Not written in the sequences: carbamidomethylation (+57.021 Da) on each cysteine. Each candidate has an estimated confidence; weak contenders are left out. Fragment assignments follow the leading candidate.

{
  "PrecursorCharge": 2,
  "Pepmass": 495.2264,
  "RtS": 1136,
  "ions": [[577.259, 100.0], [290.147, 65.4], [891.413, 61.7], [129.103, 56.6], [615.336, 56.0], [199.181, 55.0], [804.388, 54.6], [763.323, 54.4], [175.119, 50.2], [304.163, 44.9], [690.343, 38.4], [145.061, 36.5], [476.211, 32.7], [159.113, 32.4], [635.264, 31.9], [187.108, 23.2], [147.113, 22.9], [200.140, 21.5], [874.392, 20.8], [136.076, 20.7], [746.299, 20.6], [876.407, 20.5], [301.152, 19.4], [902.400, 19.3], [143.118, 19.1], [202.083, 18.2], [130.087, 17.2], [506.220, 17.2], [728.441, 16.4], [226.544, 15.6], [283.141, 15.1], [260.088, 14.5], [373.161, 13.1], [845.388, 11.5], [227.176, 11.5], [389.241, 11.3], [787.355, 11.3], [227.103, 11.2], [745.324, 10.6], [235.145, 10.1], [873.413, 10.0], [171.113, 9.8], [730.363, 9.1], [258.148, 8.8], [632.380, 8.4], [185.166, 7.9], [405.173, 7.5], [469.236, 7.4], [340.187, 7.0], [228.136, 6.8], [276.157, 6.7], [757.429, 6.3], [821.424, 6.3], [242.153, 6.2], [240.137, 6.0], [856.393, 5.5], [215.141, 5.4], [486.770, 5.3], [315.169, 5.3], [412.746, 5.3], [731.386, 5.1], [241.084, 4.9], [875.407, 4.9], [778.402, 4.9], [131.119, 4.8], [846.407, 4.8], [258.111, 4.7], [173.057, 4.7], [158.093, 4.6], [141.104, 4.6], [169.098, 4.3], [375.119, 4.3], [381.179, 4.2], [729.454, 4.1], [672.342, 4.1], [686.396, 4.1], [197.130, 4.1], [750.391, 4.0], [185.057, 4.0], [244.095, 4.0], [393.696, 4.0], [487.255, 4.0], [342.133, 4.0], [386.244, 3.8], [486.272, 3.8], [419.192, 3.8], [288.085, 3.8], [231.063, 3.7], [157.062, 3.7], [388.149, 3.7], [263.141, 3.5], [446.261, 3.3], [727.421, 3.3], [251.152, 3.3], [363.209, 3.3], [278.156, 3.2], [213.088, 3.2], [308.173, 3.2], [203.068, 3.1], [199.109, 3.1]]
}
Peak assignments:
y1: 147.113
y2: 276.157
y3: 389.241
y5: 615.336
y5 2+: 308.173
y6: 730.363
y7: 845.388
b2: 145.061
b3: 260.088
b4: 375.119
y1-H2O: 129.103
y1-NH3: 130.087
y2-H2O: 258.148
Best candidate: SGDDPELEK (90%)
Modifications: none
Formula: C40H64N10O19
Mass error: +3.4 ppm
Backbone bonds with an ion: 6 of 8
Source protein: Peptidase family protein (Ferpe_1344, H9UD28)
Location: 226-234
Taxon: Fervidobacterium pennivorans
Precursor neutral mass: 988.438 Da
Specificity: one end was not made by the enzyme
Order not fixed by the main ion series: S1-G2, P5-E6

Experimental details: Material from Fervidobacterium pennivorans DSM 9078 was analysed. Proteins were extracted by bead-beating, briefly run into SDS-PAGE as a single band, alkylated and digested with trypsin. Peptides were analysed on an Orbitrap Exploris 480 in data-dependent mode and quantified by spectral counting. Experimental condition: strain: DSM 9078; genome: CP003260. Proteins were subjected to digestion with trypsin. Data were collected on Orbitrap Exploris 480.